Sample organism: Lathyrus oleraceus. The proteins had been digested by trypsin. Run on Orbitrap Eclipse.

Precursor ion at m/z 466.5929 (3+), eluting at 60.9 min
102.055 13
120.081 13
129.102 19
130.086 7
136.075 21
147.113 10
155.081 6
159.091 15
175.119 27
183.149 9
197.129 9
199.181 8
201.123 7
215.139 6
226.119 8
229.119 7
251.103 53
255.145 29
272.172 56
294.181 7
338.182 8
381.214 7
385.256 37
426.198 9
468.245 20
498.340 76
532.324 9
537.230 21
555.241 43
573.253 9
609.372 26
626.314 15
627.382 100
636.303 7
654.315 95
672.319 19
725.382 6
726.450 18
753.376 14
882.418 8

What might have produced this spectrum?
EADKEVVELLPR
Chance of being right: 99%

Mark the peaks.
627.382: y5, 654.315: b6-H2O, 498.340: y4, 272.172: y2, 555.241: b5-H2O, 385.256: y3, 255.145: y2-NH3, 175.119: y1, 609.372: y5-H2O, 672.319: b6, 726.450: y6, 753.376: b7-H2O, 102.055: a1, 426.198: b4-H2O, 573.253: b5, 882.418: b8-H2O, 201.123: internal-EV-CO, 229.119: internal-EV

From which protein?
Uncharacterized protein (KIW84_076883, A0A9D4VZG8, Pisum sativum), residues 143 to 154.

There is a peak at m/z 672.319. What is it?
m/z 672.319, ion b6, the first 6 residues (EADKEV), charge 1+.

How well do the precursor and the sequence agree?
The theoretical value, m/z 466.5927, yields a relative error of +0.5 ppm.